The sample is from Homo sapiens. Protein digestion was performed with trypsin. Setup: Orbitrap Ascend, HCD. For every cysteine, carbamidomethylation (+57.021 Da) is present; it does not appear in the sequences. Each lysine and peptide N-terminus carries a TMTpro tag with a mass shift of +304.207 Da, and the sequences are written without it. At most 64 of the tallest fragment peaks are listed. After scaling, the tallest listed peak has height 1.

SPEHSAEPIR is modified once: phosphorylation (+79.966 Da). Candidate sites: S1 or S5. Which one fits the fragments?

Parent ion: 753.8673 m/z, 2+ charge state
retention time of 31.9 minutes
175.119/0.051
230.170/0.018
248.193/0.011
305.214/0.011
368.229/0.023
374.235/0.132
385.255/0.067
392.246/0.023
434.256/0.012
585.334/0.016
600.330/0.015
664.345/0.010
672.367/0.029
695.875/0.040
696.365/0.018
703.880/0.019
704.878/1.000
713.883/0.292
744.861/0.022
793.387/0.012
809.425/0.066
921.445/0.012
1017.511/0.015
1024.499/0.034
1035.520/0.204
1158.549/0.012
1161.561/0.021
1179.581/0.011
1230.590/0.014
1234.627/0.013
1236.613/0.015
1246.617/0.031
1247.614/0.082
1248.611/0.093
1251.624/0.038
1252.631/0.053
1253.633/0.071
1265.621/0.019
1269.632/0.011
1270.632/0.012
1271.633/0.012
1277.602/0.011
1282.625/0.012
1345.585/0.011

Modification at S1 explains y6 at 672.367, y7 at 809.425 and y9 at 1035.520; modification at S5 does not. Position of the modification: S1. Written out: S(+79.97)PEHSAEPIR.

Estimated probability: 99%
Fragment annotation: 175.119 (y1 +R), 385.255 (y3 +PI), 585.334 (y5 +AE), 672.367 (y6 +S), 809.425 (y7 +H), 1035.520 (y9 +PE), 368.229 (y3-NH3), 921.445 (y8-NH3), 1017.511 (y9-H2O), 600.330 (b3-H3PO4), 1024.499 (b7-H3PO4), 1234.627 (b9-H3PO4), 704.878 (precursor-H3PO4²⁺), 744.861 (precursor-H2O²⁺), 305.214 (intact tag)